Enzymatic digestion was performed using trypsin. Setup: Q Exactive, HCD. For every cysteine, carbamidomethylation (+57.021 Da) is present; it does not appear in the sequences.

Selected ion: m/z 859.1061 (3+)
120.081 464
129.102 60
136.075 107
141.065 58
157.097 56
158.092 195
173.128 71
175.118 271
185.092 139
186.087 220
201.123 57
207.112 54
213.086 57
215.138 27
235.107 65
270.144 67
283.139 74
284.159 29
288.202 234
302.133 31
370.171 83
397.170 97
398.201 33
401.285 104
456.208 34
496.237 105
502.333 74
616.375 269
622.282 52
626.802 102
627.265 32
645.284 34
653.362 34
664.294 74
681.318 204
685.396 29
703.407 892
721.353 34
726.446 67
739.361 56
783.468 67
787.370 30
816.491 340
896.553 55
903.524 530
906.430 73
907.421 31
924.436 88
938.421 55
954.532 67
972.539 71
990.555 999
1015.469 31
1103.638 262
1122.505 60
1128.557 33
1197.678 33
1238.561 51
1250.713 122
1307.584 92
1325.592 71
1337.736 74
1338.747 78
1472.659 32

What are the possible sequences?
1) NAPSPDVGSVGQESFLSSISNTLIR, 0.99

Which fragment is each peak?
y1 +R 175.12
y2 +I 288.20
y3 +L 401.29
y4 +T 502.33
y5 +N 616.38
y6 +S 703.41
y7 +I 816.49
y8 +S 903.52
y9 +S 990.56
y10 +L 1103.64
y11 +F 1250.71
y12 +S 1337.74
b2 +NA 186.09
b3 +P 283.14
b4 +S 370.17
b7 +PDV 681.32
b10 +GSV 924.44
b13 +GQE 1238.56
b14 +S 1325.59
b15 +F 1472.66
y6-H2O 685.40
y9-H2O 972.54
b7-NH3 664.29
b10-H2O 906.43
b14-H2O 1307.58
a2 158.09
int(VG-CO) 129.10
int(VG) 157.10
int(LS-CO) 173.13
int(PS) 185.09
int(LS) 201.12
int(SF-CO) 207.11
int(PD) 213.09
int(TL) 215.14
int(SF) 235.11
int(PSPD) 397.17
int(PDVGS) 456.21
int(PSPDV) 496.24
F immonium 120.08
y12 iso1 1338.75

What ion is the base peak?
At m/z 990.555 the ion is y9, which denotes the last 9 residues (SSISNTLIR), charge 1+.

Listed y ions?
y1, y2, y3, y4, y5, y6, y7, y8, y9, y10, y11 and y12.

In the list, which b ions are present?
b2, b3, b4, b7, b10, b13, b14 and b15.

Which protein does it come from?
Nucleoporin NUP157 (NUP157, P40064), residues 1247 to 1271.